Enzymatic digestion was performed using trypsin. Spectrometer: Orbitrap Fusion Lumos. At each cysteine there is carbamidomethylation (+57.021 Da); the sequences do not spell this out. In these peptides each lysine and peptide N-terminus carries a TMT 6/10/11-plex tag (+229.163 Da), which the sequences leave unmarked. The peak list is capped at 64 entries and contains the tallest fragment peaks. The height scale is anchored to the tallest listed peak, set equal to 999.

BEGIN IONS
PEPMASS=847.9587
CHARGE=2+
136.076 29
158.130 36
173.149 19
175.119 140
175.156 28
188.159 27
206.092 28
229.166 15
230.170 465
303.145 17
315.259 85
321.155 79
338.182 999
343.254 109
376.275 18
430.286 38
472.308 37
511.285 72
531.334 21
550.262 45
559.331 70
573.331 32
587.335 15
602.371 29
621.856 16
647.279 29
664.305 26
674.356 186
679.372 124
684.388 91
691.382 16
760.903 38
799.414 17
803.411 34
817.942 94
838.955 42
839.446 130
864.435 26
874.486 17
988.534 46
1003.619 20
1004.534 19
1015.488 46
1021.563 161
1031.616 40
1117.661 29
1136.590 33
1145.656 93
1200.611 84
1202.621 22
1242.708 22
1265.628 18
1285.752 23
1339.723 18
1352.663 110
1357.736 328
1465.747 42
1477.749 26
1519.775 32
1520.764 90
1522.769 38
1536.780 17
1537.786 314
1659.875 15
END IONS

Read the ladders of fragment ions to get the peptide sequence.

Precursor m/z = 847.9587, charge = 2+, neutral mass = 1693.903 Da.

With water plus a proton (19.018) as the starting point, the y ladder from the C-terminus reads:
y1 175.119: +156.101 = R
y2 338.182: +163.063 = Y
y4 550.262: +212.080 = tentatively D + P, order unknown
y5 664.305: +114.043 = N
y6 1021.563: +357.258 = K(+229.16)
y7 1136.590: +115.027 = D
y8 1265.628: +129.038 = E
y9 1352.663: +87.035 = S
What remains between the final y ion and the whole peptide (MH+)? 342.25 = L/I with the terminal +229.16

Here is the b series, read from the N-terminus and starting from a proton (1.007):
b1 343.254: +342.247 = L/I with the terminal +229.16
b2 430.286: +87.032 = S
b3 559.331: +129.045 = E
b4 674.356: +115.025 = D
b5 1031.616: +357.260 = K(+229.16)
b6 1145.656: +114.040 = N
b7 1242.708: +97.052 = P
b8 1357.736: +115.028 = D
Spacing between the final b ion and MH+ minus water: 319.16 = tentatively R + Y, order unknown

It matches ISEDKNPDYR, which is 1693.904 Da by calculation. The ladders do not distinguish L from I.

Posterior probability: 0.99
Matched peaks:
y(2) 338.182
intact tag 230.170
b(8) 1357.736
b(4) 674.356
y(6) 1021.563
y(1) 175.119
parent-NH3 2+ 839.446
b(8) 2+ 679.372
y(9) 1352.663
b(1) 343.254
b(6) 1145.656
int(DKNP) 684.388
a(1) 315.259
y(2)-NH3 321.155
y(6) 2+ 511.285
b(3) 559.331
y(4) 550.262
parent-H2O 2+ 838.955
b(5) 1031.616
b(2) 430.286
b(9) 2+ 760.903
int(KN) 472.308
y(7) 1136.590
b(6) 2+ 573.331
a(6) 1117.661
y(5)-NH3 647.279
immonium Y 136.076
y(5) 664.305
b(7) 1242.708
a(3) 531.334
a(5) 1003.619
y(6)-NH3 1004.534
y(8) 1265.628
b(8)-H2O 1339.723
b(7) 2+ 621.856
int(DKN) 587.335